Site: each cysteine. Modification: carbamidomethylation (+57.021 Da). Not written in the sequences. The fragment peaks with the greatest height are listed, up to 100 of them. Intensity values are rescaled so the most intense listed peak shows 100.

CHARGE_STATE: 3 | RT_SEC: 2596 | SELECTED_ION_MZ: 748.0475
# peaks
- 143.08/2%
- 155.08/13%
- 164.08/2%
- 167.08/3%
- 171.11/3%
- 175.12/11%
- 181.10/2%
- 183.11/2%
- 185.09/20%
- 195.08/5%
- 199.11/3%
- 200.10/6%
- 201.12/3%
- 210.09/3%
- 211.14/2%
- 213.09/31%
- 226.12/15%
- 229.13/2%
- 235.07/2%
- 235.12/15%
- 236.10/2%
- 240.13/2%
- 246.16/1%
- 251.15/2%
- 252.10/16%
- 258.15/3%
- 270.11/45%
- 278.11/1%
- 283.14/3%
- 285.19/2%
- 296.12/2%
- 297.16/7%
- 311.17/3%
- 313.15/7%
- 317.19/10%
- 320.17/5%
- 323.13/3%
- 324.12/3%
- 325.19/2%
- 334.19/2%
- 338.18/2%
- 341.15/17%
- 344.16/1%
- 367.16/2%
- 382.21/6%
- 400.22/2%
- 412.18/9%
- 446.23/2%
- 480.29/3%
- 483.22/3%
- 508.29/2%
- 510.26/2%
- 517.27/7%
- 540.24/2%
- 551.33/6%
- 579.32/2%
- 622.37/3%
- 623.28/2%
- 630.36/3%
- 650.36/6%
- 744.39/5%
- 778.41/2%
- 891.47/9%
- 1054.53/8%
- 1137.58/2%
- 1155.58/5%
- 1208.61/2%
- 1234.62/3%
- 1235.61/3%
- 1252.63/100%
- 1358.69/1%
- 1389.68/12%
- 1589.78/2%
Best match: DPGAAAGLSLHPTYFNLAEAAR
Assignment confidence: firm
Mods: none | Chemical formula: C100H152N28O31 | Calculated mass: 2241.1178 Da | Error: +1.3 ppm | Cleavages seen: 19 of 21 | From protein: Laminin subunit alpha-3 (LAMA3, Q16787) | Protein positions: 38-59 | Protein's organism: Homo sapiens | Measured neutral mass: 2241.121 Da | Order not fixed by the main ion series: D1-P2, S9-L10
Assignments: y1 175.12; y2 246.16; y3 317.19; y4 446.23; y5 517.27; y6 630.36; y7 744.39; y8 891.47; y9 1054.53; y10 1155.58; y11 1252.63; y12 1389.68; y14 1589.78; b2 213.09; b3 270.11; b4 341.15; b5 412.18; b6 483.22; b7 540.24; y2-NH3 229.13; y10-H2O 1137.58; y11-H2O 1234.62; y11-NH3 1235.61; b2-H2O 195.08; b3-H2O 252.10; b4-H2O 323.13; a2 185.09; a4 313.15; int AA 143.08; int PG 155.08; int GL 171.11; int PT-H2O 181.10; int LS-H2O 183.11; int PT 199.11; int GAA 200.10; int LS 201.12; int PGA 226.12; int HP 235.12; int GLS-H2O 240.13; int LH 251.15; int GLS 258.15; int PGAA 297.16; int SLH-H2O 320.17; int SLH 338.18; int PTYFN 623.28

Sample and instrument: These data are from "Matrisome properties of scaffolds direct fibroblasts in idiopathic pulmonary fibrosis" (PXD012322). Sample source (organism): Homo sapiens. Sample details: clinical group: healthy. The protease here was trypsin. Peptides were fragmented with HCD and the spectra were recorded on Q Exactive.